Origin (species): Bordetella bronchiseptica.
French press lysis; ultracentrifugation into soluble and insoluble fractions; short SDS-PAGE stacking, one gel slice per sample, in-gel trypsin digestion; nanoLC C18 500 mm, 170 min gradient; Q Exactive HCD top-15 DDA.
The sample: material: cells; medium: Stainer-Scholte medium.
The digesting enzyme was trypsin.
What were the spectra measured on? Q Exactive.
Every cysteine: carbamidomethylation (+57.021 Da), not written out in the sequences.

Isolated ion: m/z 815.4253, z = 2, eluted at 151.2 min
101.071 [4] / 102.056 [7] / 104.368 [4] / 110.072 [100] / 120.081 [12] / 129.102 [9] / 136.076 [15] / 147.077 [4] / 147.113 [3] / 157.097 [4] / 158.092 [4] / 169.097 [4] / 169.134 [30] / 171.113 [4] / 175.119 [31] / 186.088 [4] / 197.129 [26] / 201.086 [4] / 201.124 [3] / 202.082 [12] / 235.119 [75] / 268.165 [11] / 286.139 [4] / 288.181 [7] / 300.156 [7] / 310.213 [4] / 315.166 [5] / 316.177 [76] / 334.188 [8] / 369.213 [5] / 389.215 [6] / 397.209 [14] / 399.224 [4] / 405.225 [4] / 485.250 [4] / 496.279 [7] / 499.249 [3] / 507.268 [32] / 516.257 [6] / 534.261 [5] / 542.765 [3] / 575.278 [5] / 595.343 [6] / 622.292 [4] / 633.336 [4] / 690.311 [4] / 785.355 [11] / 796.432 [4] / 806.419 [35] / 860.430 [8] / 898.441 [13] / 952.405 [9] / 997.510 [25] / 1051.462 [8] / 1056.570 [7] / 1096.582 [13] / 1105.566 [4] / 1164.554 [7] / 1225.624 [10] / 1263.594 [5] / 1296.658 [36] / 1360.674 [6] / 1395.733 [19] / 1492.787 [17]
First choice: HPVAEVVIYDNFAR, 0.99
PTMs: none
Molecular formula: C75H112N20O21
Theoretical neutral mass: 1628.8311 Da
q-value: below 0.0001
From protein: 3-beta hydroxysteroid dehydrogenase/isomerase family protein (L490_4978, A0ABR4RIZ2)
Location: 28-41
Protein's organism: Bordetella bronchiseptica
Order taken from the database: N11-A13
Explained peaks:
- 175.119: y1
- 507.268: y4
- 622.292: y5
- 785.355: y6
- 898.441: y7
- 997.510: y8
- 1096.582: y9
- 1225.624: y10
- 1296.658: y11
- 1395.733: y12
- 1492.787: y13
- 235.119: b2
- 334.188: b3
- 405.225: b4
- 633.336: b6
- 158.092: y1-NH3
- 316.177: b3-H2O
- 516.257: b5-H2O
- 1105.566: b10-H2O
- 806.419: p-H2O++
- 169.134: int(PV-CO)
- 171.113: int(VA)
- 197.129: int(PV)
- 201.086: int(AE)
- 268.165: int(PVA)
- 300.156: int(VAE)
- 397.209: int(PVAE)
- 399.224: int(VAEV)
- 496.279: int(PVAEV)
- 595.343: int(PVAEVV)
- 102.056: E immonium
- 110.072: H immonium
- 120.081: F immonium
- 136.076: Y immonium